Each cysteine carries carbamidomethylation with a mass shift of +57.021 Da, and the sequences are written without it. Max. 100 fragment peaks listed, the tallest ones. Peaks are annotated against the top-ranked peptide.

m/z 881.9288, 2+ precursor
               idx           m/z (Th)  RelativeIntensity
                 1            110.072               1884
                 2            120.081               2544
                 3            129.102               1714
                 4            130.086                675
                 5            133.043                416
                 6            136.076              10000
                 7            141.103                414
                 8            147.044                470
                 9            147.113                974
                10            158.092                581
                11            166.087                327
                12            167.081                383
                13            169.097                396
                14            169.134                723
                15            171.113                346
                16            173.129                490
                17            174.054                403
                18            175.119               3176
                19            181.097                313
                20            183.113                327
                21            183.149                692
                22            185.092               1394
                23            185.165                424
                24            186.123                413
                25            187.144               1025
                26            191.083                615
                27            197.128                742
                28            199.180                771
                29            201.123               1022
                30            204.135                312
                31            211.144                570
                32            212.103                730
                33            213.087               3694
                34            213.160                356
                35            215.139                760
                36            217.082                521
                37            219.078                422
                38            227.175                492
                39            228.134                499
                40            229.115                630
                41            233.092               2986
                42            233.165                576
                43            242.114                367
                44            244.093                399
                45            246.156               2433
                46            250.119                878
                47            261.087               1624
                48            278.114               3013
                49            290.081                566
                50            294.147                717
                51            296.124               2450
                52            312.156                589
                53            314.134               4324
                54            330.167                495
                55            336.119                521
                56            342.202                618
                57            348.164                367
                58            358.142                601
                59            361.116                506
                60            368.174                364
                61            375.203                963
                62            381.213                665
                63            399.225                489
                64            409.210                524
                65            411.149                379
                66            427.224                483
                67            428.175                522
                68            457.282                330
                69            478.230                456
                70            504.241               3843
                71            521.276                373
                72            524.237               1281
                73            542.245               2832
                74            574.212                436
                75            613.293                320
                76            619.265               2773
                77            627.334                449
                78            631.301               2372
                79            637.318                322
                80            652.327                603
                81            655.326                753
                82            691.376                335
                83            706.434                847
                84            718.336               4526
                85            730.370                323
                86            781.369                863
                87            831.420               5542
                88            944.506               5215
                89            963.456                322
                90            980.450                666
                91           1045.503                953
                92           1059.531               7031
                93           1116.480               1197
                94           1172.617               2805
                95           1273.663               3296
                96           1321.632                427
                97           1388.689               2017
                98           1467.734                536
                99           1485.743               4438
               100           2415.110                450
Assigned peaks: y1+ +R at 175.119, y2+ +A at 246.156, y3+ +E at 375.203, y4+ +E at 504.241, y5+ +D at 619.265, y6+ +V at 718.336, y7+ +L at 831.420, y8+ +L at 944.506, y9+ +D at 1059.531, y10+ +L at 1172.617, y11+ +T at 1273.663, y12+ +D at 1388.689, y13+ +P at 1485.743, b2+ +YN at 278.114, y1-NH3+ at 158.092, y13-H2O+ at 1467.734, b2-NH3+ at 261.087, b3-NH3+ at 358.142, b5-NH3+ at 574.212, a2+ at 250.119, internal PD-CO at 185.092, internal LV-CO at 185.165, internal TL-CO at 187.144, internal TL-H2O at 197.128, internal LL-CO at 199.180, internal NP at 212.103, internal PD at 213.087, internal LV at 213.160, internal TL at 215.139, internal DT at 217.082, internal LL at 227.175, internal PDT-H2O at 296.124, internal DTL-H2O at 312.156, internal PDT at 314.134, internal DTL at 330.167, internal LDL at 342.202, internal NPDT at 428.175, internal PDTLD at 542.245, internal PDTLDL at 655.326, immonium Y at 136.076
Top hit: YNPDTLDLLVDEEAR, 99%
Modified residues: none; Share of listed intensity explained: 69%; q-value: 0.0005

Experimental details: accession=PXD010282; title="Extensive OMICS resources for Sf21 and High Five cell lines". The study's record names Spodoptera frugiperda and Trichoplusia ni. Digestion of the proteins employed trypsin. Note that fragments of known charge are reported as if singly charged.